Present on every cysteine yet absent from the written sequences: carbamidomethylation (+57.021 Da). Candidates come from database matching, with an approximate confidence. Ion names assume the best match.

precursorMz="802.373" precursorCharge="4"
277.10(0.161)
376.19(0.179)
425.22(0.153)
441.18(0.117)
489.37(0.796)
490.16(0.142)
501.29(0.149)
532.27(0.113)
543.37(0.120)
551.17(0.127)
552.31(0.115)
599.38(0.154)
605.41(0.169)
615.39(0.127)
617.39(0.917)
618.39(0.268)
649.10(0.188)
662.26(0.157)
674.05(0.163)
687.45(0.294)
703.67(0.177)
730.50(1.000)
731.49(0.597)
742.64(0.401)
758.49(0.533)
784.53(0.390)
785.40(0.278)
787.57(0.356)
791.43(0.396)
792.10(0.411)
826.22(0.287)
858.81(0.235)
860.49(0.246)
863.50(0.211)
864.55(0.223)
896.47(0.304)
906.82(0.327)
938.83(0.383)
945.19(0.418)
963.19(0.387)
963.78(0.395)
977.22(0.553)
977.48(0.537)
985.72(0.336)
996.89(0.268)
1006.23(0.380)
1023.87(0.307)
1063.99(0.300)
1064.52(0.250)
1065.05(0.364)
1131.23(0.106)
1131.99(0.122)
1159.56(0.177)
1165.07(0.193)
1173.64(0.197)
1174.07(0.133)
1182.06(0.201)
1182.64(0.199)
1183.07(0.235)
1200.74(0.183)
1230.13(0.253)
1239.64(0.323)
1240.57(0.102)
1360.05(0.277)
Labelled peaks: no assignments
Candidate: unknown

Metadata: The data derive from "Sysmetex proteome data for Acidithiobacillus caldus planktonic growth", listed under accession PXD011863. The sample was sourced from Acidithiobacillus caldus. Part of a biomining project studying planktonic and mineral-attached (biofilm) cells of acidophilic bacteria during chalcopyrite bioleaching, alone or in combinations and inoculation orders. This dataset holds proteomes of planktonic Acidithiobacillus caldus cells. Conditions of this sample: material: planktonic cells. The sample was digested using trypsin. Instrument of acquisition: LTQ Orbitrap Elite. Fragment masses are of low resolution, good to about 0.5 m/z.